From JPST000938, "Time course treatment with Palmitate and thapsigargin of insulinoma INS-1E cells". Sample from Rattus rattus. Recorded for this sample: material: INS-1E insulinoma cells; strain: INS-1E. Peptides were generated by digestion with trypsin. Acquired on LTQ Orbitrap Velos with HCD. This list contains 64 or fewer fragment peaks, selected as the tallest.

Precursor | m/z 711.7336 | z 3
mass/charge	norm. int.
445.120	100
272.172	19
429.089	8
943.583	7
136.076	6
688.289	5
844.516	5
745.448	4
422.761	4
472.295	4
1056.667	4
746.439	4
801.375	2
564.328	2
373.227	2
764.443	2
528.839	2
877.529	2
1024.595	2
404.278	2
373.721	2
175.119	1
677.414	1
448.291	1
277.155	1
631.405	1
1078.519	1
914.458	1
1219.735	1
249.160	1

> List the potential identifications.
[+304.2054]-VLNNVVIYLLGDEDPR
Chance of being right: 99%

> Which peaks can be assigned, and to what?
- 136.076: imm(Y)
- 175.119: y1
- 272.172: y2
- 404.278: b1
- 631.405: b3
- 688.289: y6
- 745.448: b4
- 746.439: b4 isotope
- 801.375: y7
- 844.516: b5
- 914.458: y8
- 943.583: b6
- 1056.667: b7
- 1219.735: b8

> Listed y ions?
y1, y2, y6, y7 and y8.